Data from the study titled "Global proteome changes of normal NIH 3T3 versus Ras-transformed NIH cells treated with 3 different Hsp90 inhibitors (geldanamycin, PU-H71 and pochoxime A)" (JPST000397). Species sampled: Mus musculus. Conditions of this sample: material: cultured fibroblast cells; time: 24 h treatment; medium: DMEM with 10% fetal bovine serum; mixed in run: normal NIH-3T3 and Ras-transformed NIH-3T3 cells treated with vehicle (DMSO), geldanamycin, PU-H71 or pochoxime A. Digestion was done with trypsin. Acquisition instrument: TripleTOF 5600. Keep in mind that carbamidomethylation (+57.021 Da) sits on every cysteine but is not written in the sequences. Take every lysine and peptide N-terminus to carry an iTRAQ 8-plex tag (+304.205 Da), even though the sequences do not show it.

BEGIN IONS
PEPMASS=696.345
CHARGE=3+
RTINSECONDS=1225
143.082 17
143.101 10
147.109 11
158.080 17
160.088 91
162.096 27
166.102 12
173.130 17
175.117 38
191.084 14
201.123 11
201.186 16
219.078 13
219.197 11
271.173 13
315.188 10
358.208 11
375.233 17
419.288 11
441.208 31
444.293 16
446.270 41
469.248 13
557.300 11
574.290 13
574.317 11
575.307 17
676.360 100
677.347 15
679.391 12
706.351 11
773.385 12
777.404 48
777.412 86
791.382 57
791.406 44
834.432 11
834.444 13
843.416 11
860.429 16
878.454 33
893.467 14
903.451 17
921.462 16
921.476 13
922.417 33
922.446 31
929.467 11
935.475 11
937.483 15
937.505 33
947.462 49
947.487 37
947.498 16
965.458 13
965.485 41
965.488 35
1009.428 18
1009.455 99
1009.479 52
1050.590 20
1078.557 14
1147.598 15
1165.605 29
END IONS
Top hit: RGSGDTSISMDTEASIR
P(correct): 99%
Calculated mass: 2086.0268 Da | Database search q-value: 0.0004
Fragment ions:
175.117  y1
191.084  internal SM-CO
201.123  internal SI
219.078  internal SM
271.173  y2-NH3
358.208  y3-NH3
375.233  y3
446.270  y4
557.300  y5-H2O
574.290  b9-H2O(2+)
575.307  y5
676.360  y6
706.351  b11(2+)
773.385  y7-H2O
777.412  b5
791.382  y7
878.454  b6
922.417  y8
947.487  b7-H2O
965.488  b7
1009.455  y9
1078.557  b8
1147.598  b9-H2O
1165.605  b9